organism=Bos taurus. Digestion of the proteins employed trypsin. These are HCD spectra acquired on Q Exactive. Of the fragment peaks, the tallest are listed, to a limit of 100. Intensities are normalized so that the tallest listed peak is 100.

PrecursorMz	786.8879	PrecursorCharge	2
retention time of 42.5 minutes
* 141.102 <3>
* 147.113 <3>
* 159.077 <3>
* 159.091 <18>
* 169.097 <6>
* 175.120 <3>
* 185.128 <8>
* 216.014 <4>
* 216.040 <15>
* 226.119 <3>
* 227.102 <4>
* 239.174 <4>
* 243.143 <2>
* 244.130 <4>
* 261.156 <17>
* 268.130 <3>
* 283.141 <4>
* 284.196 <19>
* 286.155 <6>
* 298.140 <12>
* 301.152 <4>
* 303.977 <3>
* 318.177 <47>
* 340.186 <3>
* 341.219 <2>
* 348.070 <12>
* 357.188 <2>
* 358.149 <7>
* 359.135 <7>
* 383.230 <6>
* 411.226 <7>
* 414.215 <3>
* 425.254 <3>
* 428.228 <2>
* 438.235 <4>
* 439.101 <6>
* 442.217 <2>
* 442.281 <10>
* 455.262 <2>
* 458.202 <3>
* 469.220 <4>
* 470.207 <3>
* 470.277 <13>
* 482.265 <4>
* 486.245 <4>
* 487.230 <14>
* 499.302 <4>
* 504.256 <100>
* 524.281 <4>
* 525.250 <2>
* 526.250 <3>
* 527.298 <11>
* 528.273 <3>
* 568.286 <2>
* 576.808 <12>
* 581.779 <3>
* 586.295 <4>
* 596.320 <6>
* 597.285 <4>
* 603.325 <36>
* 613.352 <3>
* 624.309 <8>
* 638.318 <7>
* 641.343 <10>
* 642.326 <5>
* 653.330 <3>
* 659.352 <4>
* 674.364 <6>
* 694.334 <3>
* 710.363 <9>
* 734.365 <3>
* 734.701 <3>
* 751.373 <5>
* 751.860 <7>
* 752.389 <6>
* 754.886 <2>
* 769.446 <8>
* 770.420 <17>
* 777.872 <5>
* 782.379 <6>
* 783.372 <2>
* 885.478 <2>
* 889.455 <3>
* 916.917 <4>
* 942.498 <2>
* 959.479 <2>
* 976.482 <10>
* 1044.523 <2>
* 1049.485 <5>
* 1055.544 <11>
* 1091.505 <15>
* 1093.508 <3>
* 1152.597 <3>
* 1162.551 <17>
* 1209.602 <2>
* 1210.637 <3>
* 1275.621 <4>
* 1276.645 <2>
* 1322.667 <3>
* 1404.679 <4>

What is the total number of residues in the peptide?
14 residues in total.

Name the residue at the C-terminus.
Arginine, written R.

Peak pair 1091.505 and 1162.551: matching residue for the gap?
Observed 71.046, residue mass 71.037, matched to alanine (A).

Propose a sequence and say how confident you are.
APEIAN[Deamidated]SHVEYSVR
How sure: 0.99

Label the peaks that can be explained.
- 141.102: a2
- 169.097: b2
- 175.120: y1
- 298.140: b3
- 383.230: a4
- 411.226: b4
- 482.265: b5
- 524.281: y4
- 525.250: b10²⁺
- 581.779: y10²⁺
- 597.285: b6
- 638.318: y11²⁺
- 653.330: y5
- 694.334: y12-NH3²⁺
- 751.373: y13²⁺
- 752.389: y6
- 777.872: precursor-H2O²⁺
- 889.455: y7
- 976.482: y8
- 1049.485: b10
- 1091.505: y9
- 1162.551: y10
- 1275.621: y11
- 1404.679: y12

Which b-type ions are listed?
b2, b3, b4, b5, b6 and b10.